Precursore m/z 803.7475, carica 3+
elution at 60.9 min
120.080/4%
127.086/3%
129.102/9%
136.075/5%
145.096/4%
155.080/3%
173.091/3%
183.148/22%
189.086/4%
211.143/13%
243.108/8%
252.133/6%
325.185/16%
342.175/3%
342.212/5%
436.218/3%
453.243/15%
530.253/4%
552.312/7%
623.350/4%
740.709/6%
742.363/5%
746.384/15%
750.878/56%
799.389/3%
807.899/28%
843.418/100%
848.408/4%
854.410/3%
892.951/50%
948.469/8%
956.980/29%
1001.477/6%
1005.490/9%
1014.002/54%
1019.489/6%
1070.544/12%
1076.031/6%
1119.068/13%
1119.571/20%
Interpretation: ATPLNQVANPNSAIFGGARPREE
Estimated confidence: high
Could also be: nothing close
Modifications: none; Formula: C103H165N33O34; Theoretical neutral mass: 2408.2197 Da; Backbone bonds with an ion: 10 of 22; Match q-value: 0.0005; Precursor neutral mass: 2408.221 Da; Residues whose order the peaks leave open: A1-T2, P10-F15, G16-R19, P20-E23
What each peak is:
843.42 y16(2+)
750.88 y14(2+)
1014.00 y19(2+)
892.95 y17(2+)
956.98 y18(2+)
807.90 y15(2+)
183.15 PL-CO internal
1119.57 y21(2+) isotope
325.19 PLN internal
746.38 y21(3+)
453.24 PLNQ internal
1119.07 y21(2+)
211.14 PL internal
1070.54 y20(2+)
1005.49 y19-NH3(2+)
243.11 NQ internal
948.47 y18-NH3(2+)
552.31 PLNQV internal
252.13 b3-H2O
1001.48 y9-NH3
742.36 y14-NH3(2+)
120.08 imm. F
145.10 a2
623.35 PLNQVA internal
530.25 y4
173.09 b2
342.18 NQV internal
799.39 y15-NH3(2+)
854.41 y8-NH3
155.08 b2-H2O
436.22 y8(2+)

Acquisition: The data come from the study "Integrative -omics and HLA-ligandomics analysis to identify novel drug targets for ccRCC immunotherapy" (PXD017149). Sample from Homo sapiens. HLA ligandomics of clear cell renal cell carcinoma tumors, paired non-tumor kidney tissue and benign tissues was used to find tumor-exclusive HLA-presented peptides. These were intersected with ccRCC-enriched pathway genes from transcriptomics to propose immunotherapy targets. Conditions of this sample: material: tumor tissue; clinical group: clear cell renal cell carcinoma; extract: HLA class II peptides (Tü39 and L243 immunoprecipitation). Peptides analyzed as is, no protease digest. Measured on LTQ Orbitrap (HCD).